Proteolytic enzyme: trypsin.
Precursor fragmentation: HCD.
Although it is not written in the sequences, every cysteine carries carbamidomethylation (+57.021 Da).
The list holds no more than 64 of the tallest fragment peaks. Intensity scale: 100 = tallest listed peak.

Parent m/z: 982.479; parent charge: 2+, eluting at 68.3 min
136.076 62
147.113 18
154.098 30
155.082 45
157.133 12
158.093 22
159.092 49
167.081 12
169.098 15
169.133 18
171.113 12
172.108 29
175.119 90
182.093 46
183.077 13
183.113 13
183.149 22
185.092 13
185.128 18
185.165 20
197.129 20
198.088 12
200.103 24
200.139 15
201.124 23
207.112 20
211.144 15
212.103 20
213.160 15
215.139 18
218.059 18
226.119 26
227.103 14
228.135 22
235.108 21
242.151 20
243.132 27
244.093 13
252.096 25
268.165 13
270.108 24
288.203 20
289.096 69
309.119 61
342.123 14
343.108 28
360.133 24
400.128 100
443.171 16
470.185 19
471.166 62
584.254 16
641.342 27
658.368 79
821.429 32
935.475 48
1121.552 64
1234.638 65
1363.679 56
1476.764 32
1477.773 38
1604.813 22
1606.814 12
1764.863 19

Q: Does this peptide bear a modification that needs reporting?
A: Nope.

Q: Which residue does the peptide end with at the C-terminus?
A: Arginine (R).

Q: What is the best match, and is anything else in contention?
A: QACGALELWNYPSWLR (0.99)

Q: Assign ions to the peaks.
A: 136.076 -> imm Y, 157.133 -> internal-AL-CO, 158.093 -> y1-NH3, 159.092 -> imm W, 167.081 -> internal-PS-H2O, 172.108 -> a2, 175.119 -> y1, 182.093 -> b2-H2O, 183.077 -> b2-NH3, 185.092 -> internal-PS, 185.128 -> internal-AL, 200.103 -> b2, 215.139 -> internal-LE-CO, 218.059 -> internal-CG, 242.151 -> internal-GAL, 243.132 -> internal-LE, 288.203 -> y2, 289.096 -> internal-ACG, 342.123 -> b3-H2O, 343.108 -> b3-NH3, 360.133 -> b3, 400.128 -> b4-NH3, 470.185 -> b5-H2O, 471.166 -> b5-NH3, 584.254 -> b6-NH3, 641.342 -> y5-NH3, 658.368 -> y5, 821.429 -> y6, 935.475 -> y7, 1121.552 -> y8, 1234.638 -> y9, 1363.679 -> y10, 1476.764 -> y11, 1477.773 -> y11 iso1, 1604.813 -> y13, 1764.863 -> y14

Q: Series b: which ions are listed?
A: b2 and b3.

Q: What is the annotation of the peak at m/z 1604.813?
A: It is y13 at m/z 1604.813: the last 13 residues (GALELWNYPSWLR), charge 1+.

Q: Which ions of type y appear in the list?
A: y1, y2, y5, y6, y7, y8, y9, y10, y11, y13 and y14.

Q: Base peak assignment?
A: The ion b4-NH3 accounts for m/z 400.128: the first 4 residues (QACG), charge 1+ after loss of ammonia.